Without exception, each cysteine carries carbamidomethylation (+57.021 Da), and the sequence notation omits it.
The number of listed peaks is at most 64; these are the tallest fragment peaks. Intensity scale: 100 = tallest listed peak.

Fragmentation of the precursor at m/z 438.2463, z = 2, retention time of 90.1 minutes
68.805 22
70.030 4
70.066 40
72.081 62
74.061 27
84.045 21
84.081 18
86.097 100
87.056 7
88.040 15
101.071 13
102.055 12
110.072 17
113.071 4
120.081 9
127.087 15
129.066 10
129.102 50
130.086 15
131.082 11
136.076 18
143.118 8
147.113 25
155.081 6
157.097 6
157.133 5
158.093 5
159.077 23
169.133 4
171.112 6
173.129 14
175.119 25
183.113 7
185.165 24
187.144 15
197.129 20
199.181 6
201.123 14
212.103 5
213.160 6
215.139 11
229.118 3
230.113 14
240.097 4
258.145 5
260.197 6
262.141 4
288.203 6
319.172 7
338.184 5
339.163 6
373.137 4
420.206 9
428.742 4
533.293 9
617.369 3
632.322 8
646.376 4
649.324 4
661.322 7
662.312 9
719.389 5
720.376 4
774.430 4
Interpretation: TGALIGTDK
Certainty: almost certain
Not ruled out: -
Calculated mass: 874.4760 Da
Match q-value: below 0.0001
From protein: NADH dehydrogenase [ubiquinone] 1 alpha subcomplex subunit 12 (ndufa12, Q498W6)
Observed mass: 874.478 Da
Ion assignments:
| m/z | ion |
|---|---|
| 74.061 | a(1)+ |
| 84.081 | imm. K-NH3 |
| 86.097 | imm. L/I |
| 88.040 | imm. D |
| 129.102 | y(1)-H2O+ |
| 130.086 | y(1)-NH3+ |
| 131.082 | a(2)+ |
| 147.113 | y(1)+ |
| 159.077 | b(2)+ |
| 212.103 | b(3)-H2O+ |
| 230.113 | b(3)+ |
| 258.145 | y(5)-H2O++ |
| 262.141 | y(2)+ |
| 420.206 | y(4)+ |
| 533.293 | y(5)+ |
| 646.376 | y(6)+ |
| 774.430 | y(8)+ |

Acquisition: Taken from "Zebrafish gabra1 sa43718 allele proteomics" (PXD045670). This one is from Danio rerio. Recorded for this sample: material: whole brain homogenate. Peptides were generated by digestion with trypsin. The mass spectrometer used for acquisition was Q Exactive.